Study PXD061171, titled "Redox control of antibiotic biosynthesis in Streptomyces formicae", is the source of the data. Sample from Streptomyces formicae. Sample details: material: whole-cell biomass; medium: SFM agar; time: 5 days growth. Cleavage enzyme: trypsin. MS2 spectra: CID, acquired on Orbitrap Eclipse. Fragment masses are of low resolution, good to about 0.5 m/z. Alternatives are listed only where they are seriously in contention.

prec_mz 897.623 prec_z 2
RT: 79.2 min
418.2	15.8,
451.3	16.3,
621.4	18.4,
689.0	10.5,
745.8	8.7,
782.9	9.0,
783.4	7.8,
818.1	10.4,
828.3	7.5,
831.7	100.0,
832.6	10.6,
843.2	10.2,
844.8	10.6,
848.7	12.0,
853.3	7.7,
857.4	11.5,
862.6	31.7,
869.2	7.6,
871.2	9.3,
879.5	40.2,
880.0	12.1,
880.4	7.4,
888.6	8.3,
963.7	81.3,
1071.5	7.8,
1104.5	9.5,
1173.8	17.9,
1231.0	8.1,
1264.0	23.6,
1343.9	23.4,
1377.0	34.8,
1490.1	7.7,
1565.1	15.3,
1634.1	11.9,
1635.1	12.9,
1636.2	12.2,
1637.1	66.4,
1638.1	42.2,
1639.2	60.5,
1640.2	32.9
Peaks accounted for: 451.3 is y(1)+, 621.4 is y(3)+, 831.7 is y(5)+, 1264.0 is y(6)+, 1377.0 is y(7)+, 689.0 is y(7)++, 418.2 is b(1)+, 963.7 is b(3)+, 1173.8 is b(5)+, 1231.0 is b(6)+, 1343.9 is b(7)+, 888.6 is parent-H2O++, 832.6 is y(5)+ isotope
Proposed sequence: [+304.2071]-IIK[+304.2071]PLGLK[+304.2071]
Est. probability: 99%
Competing matches: -
Modifications: a TMTpro tag on the N-terminus, a TMTpro tag on K3 and a TMTpro tag on K8
Calculated mass: 1793.2324 Da
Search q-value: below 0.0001
Neutral mass: 1793.231 Da
Stretches of unproven order: P4-L5